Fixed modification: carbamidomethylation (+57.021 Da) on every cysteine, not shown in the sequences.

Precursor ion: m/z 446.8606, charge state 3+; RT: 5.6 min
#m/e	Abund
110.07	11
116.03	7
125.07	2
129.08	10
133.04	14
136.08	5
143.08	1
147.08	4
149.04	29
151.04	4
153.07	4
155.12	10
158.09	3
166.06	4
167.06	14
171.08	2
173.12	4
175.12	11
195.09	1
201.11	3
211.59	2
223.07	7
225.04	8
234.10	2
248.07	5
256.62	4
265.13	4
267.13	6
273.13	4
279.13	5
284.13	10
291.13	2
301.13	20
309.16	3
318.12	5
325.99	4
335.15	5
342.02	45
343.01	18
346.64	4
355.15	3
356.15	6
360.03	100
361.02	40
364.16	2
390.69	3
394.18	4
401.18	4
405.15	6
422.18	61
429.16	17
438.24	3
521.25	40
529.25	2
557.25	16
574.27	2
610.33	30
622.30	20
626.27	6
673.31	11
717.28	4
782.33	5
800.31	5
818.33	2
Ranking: {"YHGAQCTVSCR": "99%"}
PTMs: only the fixed ones | Chemical formula: C53H83N19O18S2 | Intensity explained: 34% | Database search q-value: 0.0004 | Organism: Homo sapiens
Fragment ions: [(133.04, "imm. C(cam)"), (136.08, "imm. Y"), (158.09, "y1-NH3"), (175.12, "y1"), (211.59, "y3^2"), (273.13, "a2"), (279.13, "b5^2"), (301.13, "b2"), (318.12, "y2-NH3"), (335.15, "y2"), (405.15, "y3-NH3"), (422.18, "y3"), (521.25, "y4"), (529.25, "a5"), (557.25, "b5"), (622.30, "y5"), (717.28, "b6"), (782.33, "y6"), (800.31, "b7-H2O"), (818.33, "b7")]

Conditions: Taxon: Homo sapiens. Sample details: material: amniotic fluid. Enzyme used for proteolysis: trypsin. The instrument in this experiment was Orbitrap Exploris 480.